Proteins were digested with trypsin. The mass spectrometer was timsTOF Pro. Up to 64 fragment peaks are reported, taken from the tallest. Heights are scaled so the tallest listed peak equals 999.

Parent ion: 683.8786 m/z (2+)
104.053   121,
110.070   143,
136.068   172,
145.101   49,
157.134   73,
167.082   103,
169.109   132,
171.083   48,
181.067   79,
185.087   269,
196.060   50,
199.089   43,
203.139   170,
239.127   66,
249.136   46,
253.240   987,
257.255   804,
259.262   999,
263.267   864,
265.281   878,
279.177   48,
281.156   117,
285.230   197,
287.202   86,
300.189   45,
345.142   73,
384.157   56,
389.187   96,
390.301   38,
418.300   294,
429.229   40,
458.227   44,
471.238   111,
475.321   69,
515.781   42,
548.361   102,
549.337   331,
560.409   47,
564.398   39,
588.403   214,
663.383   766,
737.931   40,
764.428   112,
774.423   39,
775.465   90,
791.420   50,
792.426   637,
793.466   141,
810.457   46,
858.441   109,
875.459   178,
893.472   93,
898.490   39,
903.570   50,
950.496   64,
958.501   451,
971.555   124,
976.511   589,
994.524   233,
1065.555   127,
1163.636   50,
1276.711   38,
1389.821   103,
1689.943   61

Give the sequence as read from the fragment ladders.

Converting the precursor at m/z 683.8786 (2+) to neutral mass gives 1365.743 Da.

b series read N-terminus first; origin at a proton (1.007):
b1 418.300: +417.293 = L/I with the terminal +304.21
b2 549.337: +131.037 = M
b3 663.383: +114.046 = N
b4 792.426: +129.043 = E
b5 893.472: +101.046 = T
b6 994.524: +101.052 = T
b7 1065.555: +71.031 = A
Interval from the last b ion to the full peptide (MH+ less H2O): 283.18 = a gap of unknown composition

Together the steps give (tmtpro)-LMNETTA<283.18>, with each open stretch written as its mass. L stands for leucine or isoleucine, which have the same mass.

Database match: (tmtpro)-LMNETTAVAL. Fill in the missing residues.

- VAL: calculated 283.190, observed 283.18
Calculated mass 1365.750 Da; observed 1365.743 Da.

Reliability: 0.99
Assignments: 104.05 [M immonium], 203.14 [y2], 345.14 [int NET], 390.30 [a1], 418.30 [b1], 549.34 [b2], 663.38 [b3], 764.43 [a4], 774.42 [b4-H2O], 792.43 [b4], 875.46 [b5-H2O], 893.47 [b5], 976.51 [b6-H2O], 994.52 [b6], 1065.56 [b7]